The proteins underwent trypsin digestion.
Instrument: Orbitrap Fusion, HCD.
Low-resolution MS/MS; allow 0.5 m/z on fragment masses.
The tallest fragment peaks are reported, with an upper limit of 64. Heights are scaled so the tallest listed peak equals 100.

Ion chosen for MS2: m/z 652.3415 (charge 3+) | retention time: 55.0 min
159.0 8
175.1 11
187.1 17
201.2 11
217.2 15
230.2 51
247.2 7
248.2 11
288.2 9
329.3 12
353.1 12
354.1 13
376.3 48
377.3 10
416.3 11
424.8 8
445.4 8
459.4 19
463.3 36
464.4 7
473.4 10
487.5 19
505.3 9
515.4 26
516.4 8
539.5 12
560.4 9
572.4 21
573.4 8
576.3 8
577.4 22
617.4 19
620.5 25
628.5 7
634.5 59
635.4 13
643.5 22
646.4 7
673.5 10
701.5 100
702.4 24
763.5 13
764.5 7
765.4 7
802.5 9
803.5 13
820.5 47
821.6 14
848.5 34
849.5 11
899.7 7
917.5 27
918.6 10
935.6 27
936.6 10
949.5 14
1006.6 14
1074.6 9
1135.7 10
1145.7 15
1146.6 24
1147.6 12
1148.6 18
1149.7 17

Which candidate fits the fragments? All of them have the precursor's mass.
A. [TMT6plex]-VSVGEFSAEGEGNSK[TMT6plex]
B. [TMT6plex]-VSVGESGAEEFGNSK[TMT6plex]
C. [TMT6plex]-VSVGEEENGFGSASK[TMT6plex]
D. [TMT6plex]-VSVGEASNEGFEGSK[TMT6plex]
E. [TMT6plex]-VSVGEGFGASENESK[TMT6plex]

A

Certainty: high, 99%
Interpreted peaks:
* 701.5 = b(5)
* 634.5 = y(4)
* 376.3 = y(1)
* 820.5 = y(6)
* 463.3 = y(2)
* 848.5 = b(6)
* 917.5 = b(7)-H2O
* 935.6 = b(7)
* 515.4 = b(3)
* 702.4 = b(5) M+1
* 577.4 = y(3)
* 572.4 = b(4)
* 459.4 = b(7)-H2O^2
* 617.4 = y(4)-NH3
* 821.6 = y(6) M+1
* 949.5 = y(7)
* 1006.6 = b(8)
* 763.5 = y(5)
* 635.4 = y(4) M+1
* 329.3 = b(1)
* 416.3 = b(2)
* 849.5 = b(6) M+1
* 1135.7 = b(9)
* 673.5 = a(5)
* 377.3 = y(1) M+1
* 936.6 = b(7) M+1
* 918.6 = b(7)-H2O M+1
* 560.4 = y(3)-NH3
* 573.4 = b(4) M+1
* 516.4 = b(3) M+1
* 764.5 = y(5) M+1
* 646.4 = prec-H2O^3
* 464.4 = y(2) M+1